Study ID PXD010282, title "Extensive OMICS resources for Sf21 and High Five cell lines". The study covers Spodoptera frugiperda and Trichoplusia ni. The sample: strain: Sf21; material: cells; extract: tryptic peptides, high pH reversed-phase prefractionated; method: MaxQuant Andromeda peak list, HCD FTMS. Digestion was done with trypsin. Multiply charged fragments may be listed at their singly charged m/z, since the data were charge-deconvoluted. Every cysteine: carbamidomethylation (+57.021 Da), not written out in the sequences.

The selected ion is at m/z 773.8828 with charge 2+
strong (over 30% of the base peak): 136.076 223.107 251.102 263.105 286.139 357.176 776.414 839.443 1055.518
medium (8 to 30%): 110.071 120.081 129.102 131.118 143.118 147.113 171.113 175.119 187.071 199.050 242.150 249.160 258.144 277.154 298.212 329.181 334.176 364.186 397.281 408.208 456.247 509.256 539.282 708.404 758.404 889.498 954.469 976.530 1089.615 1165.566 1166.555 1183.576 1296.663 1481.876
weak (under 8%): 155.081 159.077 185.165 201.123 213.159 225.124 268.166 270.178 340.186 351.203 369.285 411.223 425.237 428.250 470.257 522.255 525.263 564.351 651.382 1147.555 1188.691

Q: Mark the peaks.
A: 175.119 y1 +R; 564.351 y4 +YLL; 651.382 y5 +S; 708.404 y6 +G; 839.443 y7 +M; 954.469 y8 +D; 1055.518 y9 +T; 1183.576 y10 +Q; 1296.663 y11 +L; 251.102 b2 +SY; 364.186 b3 +L; 411.223 y7-18^2+; 1165.566 y10-18; 1166.555 y10-17; 223.107 a2; 136.076 immonium Y

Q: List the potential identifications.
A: SYLQTDMGSYLLR
ID confidence: 0.99

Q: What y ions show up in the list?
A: y1, y4, y5, y6, y7, y8, y9, y10 and y11.

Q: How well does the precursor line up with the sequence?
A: The deviation from the calculated m/z of 773.8821 is +0.9 ppm.